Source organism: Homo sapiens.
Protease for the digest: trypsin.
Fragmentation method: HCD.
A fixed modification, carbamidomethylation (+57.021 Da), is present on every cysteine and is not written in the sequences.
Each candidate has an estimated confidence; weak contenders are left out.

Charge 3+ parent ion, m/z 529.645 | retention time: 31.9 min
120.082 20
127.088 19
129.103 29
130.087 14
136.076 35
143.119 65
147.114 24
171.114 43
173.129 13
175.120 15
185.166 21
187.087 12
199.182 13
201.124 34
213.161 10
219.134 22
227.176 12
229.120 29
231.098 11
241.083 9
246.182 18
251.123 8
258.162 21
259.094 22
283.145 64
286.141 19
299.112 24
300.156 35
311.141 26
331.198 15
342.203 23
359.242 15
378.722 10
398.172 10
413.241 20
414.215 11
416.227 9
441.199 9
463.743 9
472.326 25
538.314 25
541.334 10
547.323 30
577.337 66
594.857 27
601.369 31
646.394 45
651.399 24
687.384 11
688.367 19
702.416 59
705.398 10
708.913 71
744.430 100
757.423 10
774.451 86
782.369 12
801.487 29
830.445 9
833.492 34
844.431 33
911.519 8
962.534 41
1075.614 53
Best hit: VADLILEKQPAYVK 99%
PTMs: none | Elemental formula: C74H123N17O21 | Share of listed intensity explained: 52% | Backbone bonds with an ion: 11 of 13 | Source protein: Syndetin (VPS50, Q96JG6) | Taxon: Homo sapiens | Order taken from the database: P10-Y12
Annotation:
120.082 20 n/a
127.088 19 n/a
129.103 29 y1-H2O
130.087 14 y1-NH3
136.076 35 Y immonium
143.119 65 a2
147.114 24 y1
171.114 43 b2
173.129 13 n/a
175.120 15 n/a
185.166 21 n/a
187.087 12 n/a
199.182 13 internal LI-CO
201.124 34 internal DL-CO
213.161 10 n/a
219.134 22 n/a
227.176 12 internal LI
229.120 29 internal DL
231.098 11 n/a
241.083 9 n/a
246.182 18 y2
251.123 8 n/a
258.162 21 n/a
259.094 22 n/a
283.145 64 n/a
286.141 19 b3
299.112 24 n/a
300.156 35 internal ADL
311.141 26 n/a
331.198 15 n/a
342.203 23 internal DLI
359.242 15 n/a
378.722 10 n/a
398.172 10 n/a
413.241 20 internal ADLI
414.215 11 n/a
416.227 9 n/a
441.199 9 n/a
463.743 9 n/a
472.326 25 n/a
538.314 25 y9++
541.334 10 n/a
547.323 30 n/a
577.337 66 y5
594.857 27 y10++
601.369 31 n/a
646.394 45 n/a
651.399 24 y11++
687.384 11 n/a
688.367 19 y6-NH3
702.416 59 n/a
705.398 10 y6
708.913 71 y12++
744.430 100 y13++
757.423 10 n/a
774.451 86 n/a
782.369 12 n/a
801.487 29 n/a
830.445 9 n/a
833.492 34 y7
844.431 33 n/a
911.519 8 n/a
962.534 41 y8
1075.614 53 y9